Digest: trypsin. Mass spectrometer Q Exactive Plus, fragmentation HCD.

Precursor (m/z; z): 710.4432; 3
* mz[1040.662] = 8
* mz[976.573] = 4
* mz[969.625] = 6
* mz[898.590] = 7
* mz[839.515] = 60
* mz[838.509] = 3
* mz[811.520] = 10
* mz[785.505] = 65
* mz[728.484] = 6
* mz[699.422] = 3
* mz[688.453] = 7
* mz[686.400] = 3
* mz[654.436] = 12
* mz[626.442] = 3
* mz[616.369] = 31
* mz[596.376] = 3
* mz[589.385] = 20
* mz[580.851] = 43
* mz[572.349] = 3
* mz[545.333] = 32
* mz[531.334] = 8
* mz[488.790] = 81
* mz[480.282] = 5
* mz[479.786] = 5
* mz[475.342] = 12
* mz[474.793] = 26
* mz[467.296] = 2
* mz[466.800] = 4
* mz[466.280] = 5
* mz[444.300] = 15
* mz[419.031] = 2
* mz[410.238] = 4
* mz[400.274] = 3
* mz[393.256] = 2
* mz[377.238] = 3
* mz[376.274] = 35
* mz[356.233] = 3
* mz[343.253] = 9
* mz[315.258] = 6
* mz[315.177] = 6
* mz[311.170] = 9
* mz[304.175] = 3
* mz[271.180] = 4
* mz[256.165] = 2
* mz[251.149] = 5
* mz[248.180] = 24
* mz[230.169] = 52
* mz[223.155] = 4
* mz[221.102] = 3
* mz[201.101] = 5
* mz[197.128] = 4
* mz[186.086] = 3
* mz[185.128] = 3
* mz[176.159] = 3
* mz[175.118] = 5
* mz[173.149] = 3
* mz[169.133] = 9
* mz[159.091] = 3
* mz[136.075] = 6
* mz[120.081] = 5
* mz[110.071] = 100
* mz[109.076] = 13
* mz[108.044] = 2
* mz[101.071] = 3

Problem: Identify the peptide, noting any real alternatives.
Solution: [+229.1629]-LTPLGQHLAALPVNVK[+229.1629] (firm, 99%)

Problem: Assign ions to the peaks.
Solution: 101.071 imm Q, 110.071 imm H, 169.133 int(PV-CO), 185.128 int(LA), 186.086 int(GQ), 197.128 int(PV), 223.155 int(HL-CO), 230.169 intact tag, 251.149 int(HL), 256.165 int(LAA), 311.170 int(PVN), 315.258 a1, 343.253 b1, 376.274 y1, 393.256 y5 2+, 410.238 int(PVNV), 444.300 b2, 475.342 y2, 479.786 b7-H2O 2+, 480.282 b7-NH3 2+, 488.790 b7 2+, 545.333 b8 2+, 580.851 b9 2+, 589.385 y3, 616.369 b10 2+, 626.442 a4, 654.436 b4, 688.453 y4, 785.505 y5, 811.520 a6, 839.515 b6, 898.590 y6, 969.625 y7, 976.573 b7, 1040.662 y8